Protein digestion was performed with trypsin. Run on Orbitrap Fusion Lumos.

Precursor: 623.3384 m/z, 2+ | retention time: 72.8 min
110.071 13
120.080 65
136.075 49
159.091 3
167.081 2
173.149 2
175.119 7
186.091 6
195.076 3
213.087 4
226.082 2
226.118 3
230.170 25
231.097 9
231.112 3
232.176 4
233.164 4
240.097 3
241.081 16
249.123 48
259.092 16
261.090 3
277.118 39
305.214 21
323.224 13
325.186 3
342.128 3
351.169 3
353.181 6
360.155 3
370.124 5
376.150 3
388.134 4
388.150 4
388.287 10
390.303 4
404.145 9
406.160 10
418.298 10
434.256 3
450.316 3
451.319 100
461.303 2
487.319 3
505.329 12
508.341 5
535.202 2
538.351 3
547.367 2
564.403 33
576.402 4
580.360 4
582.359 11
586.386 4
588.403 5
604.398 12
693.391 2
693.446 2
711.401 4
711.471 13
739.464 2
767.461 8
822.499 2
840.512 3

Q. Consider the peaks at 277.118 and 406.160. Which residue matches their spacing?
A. The observed gap, 129.042, agrees with the residue mass of glutamate (E), 129.043.

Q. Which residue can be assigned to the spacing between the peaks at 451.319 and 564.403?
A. The residue matching the gap of 113.084 is leucine or isoleucine (L/I), residue mass 113.084.

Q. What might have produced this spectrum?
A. FEEEFIK[+304.2071] (fairly high, 95%)

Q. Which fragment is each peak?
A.
451.319  y1
564.403  y2
711.471  y3
840.512  y4
277.118  b2
406.160  b3
535.202  b4
822.499  y4-H2O
388.150  b3-H2O
249.123  a2
231.097  EE-CO internal
241.081  EE-H2O internal
259.092  EE internal
370.124  EEE-H2O internal
388.134  EEE internal
120.080  imm F
305.214  cleaved tag

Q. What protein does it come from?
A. Sorting nexin-9 (Snx9, Q91VH2), residues 319 to 325.

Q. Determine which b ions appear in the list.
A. b2, b3 and b4.

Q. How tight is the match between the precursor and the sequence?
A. Taking 623.3379 as the calculated m/z, the error equals +0.7 ppm.

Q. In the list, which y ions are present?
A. y1, y2, y3 and y4.